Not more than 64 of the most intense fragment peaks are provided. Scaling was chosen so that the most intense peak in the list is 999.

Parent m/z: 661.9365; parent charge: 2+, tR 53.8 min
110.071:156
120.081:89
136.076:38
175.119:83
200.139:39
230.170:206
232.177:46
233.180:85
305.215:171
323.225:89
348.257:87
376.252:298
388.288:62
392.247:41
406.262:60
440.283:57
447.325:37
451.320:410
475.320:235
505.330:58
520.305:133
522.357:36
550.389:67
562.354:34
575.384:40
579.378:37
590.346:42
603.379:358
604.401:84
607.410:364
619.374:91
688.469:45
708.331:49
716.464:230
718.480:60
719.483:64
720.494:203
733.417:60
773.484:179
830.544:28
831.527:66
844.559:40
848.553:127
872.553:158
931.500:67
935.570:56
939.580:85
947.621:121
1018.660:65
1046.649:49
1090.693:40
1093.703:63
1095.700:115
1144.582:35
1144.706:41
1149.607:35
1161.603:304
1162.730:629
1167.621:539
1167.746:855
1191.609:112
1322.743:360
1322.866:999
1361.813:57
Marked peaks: 1322.87 (p+), 451.32 (y1+), 607.41 (y3+), 603.38 (b3+), 376.25 (b1+), 475.32 (b2+), 716.46 (b4+), 720.49 (y4+), 773.48 (b5+), 305.22 (tag ion), 872.55 (b6+), 848.55 (y5+), 947.62 (y6+), 348.26 (a1+), 550.39 (y2+), 831.53 (y5-NH3+), 688.47 (a4+), 844.56 (a6+), 575.38 (a3+), 447.33 (a2+)
Peptide call: [TMTpro]-AVQIGVK[TMTpro]
Assignment confidence: 99%
Lower-ranked matches: none in contention
Modified residues: a TMTpro tag on the N-terminus and a TMTpro tag on K7; Formula: C48[13C]14H109N11[15N]4O15; Theoretical neutral mass: 1321.8579 Da; Mass error: +0.4 ppm; Cleavages seen: 6 of 6; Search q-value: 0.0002; Order not shown by the fragments: none

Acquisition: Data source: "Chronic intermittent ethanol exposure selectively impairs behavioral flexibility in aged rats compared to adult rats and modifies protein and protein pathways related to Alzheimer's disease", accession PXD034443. Species sampled: Rattus norvegicus. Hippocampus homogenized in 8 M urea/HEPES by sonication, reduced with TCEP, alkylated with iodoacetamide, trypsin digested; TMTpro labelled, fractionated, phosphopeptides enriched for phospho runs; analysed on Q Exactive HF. Conditions of this sample: material: hippocampus; time: young adult (8 weeks old at start); tmt mix: ethanol gavage and water gavage rats; fraction: 14. Proteolysis: trypsin. Note that the instrument was Q Exactive HF.